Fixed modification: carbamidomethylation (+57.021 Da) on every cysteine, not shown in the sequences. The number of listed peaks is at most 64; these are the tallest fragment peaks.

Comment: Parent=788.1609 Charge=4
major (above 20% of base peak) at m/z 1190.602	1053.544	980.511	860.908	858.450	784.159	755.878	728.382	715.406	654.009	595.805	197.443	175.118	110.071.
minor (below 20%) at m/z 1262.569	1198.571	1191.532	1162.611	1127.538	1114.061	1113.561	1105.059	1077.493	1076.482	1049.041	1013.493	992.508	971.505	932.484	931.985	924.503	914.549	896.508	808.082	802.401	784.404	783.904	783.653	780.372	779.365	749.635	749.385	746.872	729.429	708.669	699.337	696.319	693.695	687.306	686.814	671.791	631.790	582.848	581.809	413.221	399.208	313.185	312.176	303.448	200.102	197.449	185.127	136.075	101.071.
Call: VRGVAMNPVEHPFGGGN[+0.9840]HQHIGKPSTIRR
Reliability: fairly confident
Close rivals: none
PTMs: deamidation on N17
Chemical formula: C136H217N47O38S
Theoretical neutral mass: 3148.6213 Da
Intensity explained: 68%
Protein: Large ribosomal subunit protein uL2 (RPL8, P62917)
Position in protein: 199-227
Organism: Homo sapiens
Neutral mass: 3148.614 Da
Residues whose order the peaks leave open: V1-N7, G14-N17, H18-Q19, H20-I21, G22-K23, P24-R28
Explained peaks: 175.118 [y1+]; 729.429 [y6+]; 914.549 [y8+]; 582.848 [y10++]; 715.406 [y12++]; 858.450 [y16++]; 931.985 [y17++]; 980.511 [y18++]; 654.009 [y18+++]; 1049.041 [y19++]; 1113.561 [y20++]; 808.082 [y22+++]; 728.382 [b7+]; 413.221 [b8++]; 924.503 [b9+]; 1053.544 [b10+]; 1190.602 [b11+]; 595.805 [b11++]; 860.908 [b17++]; 992.508 [b28+++]; 971.505 [y18-H2O++]; 896.508 [a9+]; 1162.611 [a11+]; 783.653 [precursor-H2O++++]; 783.904 [precursor-NH3++++]; 313.185 [internal KPS]; 101.071 [imm. Q]; 110.071 [imm. H]; 784.159 [precursor-NH3++++ isotope]; 784.404 [precursor-NH3++++ 2nd isotope]; 932.484 [y17++ isotope]; 1114.061 [y20++ isotope]

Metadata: The sample comes from Homo sapiens. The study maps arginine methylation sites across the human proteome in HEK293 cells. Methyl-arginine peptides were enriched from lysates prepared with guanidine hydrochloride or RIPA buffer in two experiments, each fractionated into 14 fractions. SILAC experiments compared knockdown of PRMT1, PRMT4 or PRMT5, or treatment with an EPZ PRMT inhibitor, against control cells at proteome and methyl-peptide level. Recorded for this sample: strain: HEK293; material: cells; method: SILAC labelling; fraction: 09. The digest was prepared with trypsin. These are HCD spectra.